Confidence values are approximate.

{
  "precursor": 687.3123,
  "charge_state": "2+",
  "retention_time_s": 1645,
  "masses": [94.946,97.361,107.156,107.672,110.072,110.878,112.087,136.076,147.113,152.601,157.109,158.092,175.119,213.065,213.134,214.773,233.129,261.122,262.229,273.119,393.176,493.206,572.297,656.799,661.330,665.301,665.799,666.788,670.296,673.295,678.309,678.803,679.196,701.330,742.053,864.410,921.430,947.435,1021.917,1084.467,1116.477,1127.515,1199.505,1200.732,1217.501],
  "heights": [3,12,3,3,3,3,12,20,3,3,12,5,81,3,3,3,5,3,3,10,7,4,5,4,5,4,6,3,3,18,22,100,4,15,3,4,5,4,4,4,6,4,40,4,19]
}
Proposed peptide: RTWQEYGYDR
Estimated probability: 0.99
Modifications: none; Calculated monoisotopic mass: 1372.6160 Da; Matched intensity: 78%; Neutral mass: 1372.610 Da
Annotation: 678.803 precursor-NH3++, 175.119 y1, 1199.505 b9, 678.309 precursor-H2O++, 136.076 immonium Y, 1217.501 y9, 673.295 y5, 701.330 b5, 112.087 immonium R-NH3, 157.109 y1-H2O, 273.119 y2-NH3, 1116.477 y8, 572.297 b4, 921.430 b7, 158.092 y1-NH3, 493.206 y4-NH3, 864.410 b6, 1084.467 b8

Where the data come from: The sample analysed here came from Paracoccus denitrificans SD1. Recorded for this sample: material: cells. Proteins were proteolysed with trypsin. Which instrument and fragmentation? Orbitrap Exploris 480 and HCD.